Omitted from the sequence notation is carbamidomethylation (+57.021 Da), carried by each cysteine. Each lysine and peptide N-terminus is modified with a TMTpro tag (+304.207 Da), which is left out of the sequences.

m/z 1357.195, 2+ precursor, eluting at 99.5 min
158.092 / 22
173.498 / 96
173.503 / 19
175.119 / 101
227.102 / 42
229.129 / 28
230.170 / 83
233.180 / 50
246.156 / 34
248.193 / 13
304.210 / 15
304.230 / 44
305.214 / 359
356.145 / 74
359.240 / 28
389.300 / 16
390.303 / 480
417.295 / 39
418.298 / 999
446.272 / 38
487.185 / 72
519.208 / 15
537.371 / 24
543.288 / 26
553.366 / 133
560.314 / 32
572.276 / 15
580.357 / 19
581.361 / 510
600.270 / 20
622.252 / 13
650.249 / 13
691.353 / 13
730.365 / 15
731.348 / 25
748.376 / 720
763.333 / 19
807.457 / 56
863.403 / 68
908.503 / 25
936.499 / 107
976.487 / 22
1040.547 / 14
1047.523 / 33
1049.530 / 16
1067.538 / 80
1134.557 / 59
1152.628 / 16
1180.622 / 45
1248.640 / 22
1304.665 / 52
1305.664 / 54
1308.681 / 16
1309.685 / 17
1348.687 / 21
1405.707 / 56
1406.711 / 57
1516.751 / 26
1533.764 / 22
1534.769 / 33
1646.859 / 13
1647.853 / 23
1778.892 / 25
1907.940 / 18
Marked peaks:
- y1-NH3, 158.092
- y1, 175.119
- internal PE, 227.102
- y2-NH3, 229.129
- y2, 246.156
- tag ion, 305.214
- internal PEE, 356.145
- y3, 359.240
- a1, 390.303
- b1, 418.298
- y4, 446.272
- internal PEEM, 487.185
- internal YPEE, 519.208
- y5-NH3, 543.288
- a2, 553.366
- y5, 560.314
- b2, 581.361
- internal PEEMI, 600.270
- y6, 691.353
- y7-H2O, 730.365
- y7-NH3, 731.348
- y7, 748.376
- b4, 807.457
- y8, 863.403
- a5, 908.503
- b5, 936.499
- y9, 976.487
- y10, 1047.523
- b6-H2O, 1049.530
- b6, 1067.538
- y11, 1134.557
- a7, 1152.628
- b7, 1180.622
- y13, 1304.665
- y13 M+1, 1305.664
- b8, 1308.681
- b8 M+1, 1309.685
- prec-NH3(2+), 1348.687
- y14, 1405.707
- y14 M+1, 1406.711
- y15-NH3, 1516.751
- y15, 1533.764
- y15 M+1, 1534.769
- y16, 1646.859
- y16 M+1, 1647.853
Proposed sequence: IYPEEMIQTGISAIDGMNSIAR (0.99)
Modified residues: only the fixed ones; Explained intensity: 89%; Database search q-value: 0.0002; Taxon: Rattus norvegicus; Observed mass: 2712.375 Da; Residues the ladder does not order: P3-E4, G10-I11

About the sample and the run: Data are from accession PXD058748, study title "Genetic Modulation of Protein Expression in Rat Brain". The sample analysed here came from Rattus norvegicus. Sample details: material: whole brain. Proteolysis was carried out with trypsin. The spectra come from Orbitrap Fusion, and fragmentation was by HCD.